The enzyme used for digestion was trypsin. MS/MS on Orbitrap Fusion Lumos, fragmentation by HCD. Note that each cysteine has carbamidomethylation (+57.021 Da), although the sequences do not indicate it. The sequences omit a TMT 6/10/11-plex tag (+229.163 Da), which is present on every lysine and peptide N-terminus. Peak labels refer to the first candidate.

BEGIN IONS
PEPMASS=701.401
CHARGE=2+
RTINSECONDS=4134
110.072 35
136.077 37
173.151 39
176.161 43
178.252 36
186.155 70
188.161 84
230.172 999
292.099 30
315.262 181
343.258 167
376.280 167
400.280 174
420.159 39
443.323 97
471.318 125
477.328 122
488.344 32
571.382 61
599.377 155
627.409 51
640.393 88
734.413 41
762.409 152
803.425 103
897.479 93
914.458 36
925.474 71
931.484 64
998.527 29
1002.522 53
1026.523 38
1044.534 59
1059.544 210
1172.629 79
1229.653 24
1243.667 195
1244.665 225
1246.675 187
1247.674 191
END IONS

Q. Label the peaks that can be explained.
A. 376.280 y1, 477.328 y2, 640.393 y3, 803.425 y4, 931.484 y5, 1002.522 y6, 1059.544 y7, 343.258 b1, 400.280 b2, 471.318 b3, 599.377 b4, 762.409 b5, 925.474 b6, 1026.523 b7, 914.458 y5-17, 315.262 a1, 443.323 a3, 571.382 a4, 734.413 a5, 897.479 a6, 998.527 a7, 292.099 QM[+31.9898] internal, 420.159 GAQM[+31.9898] internal, 136.077 imm Y, 230.172 intact tag

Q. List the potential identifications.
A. {"LGAQM[+31.9898]YTK": 0.90}

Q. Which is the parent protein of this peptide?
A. Large ribosomal subunit protein uL13 (rplM, B8FW04), residues 114 to 121.

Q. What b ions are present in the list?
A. b1, b2, b3, b4, b5, b6 and b7.

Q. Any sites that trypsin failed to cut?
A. No site was missed.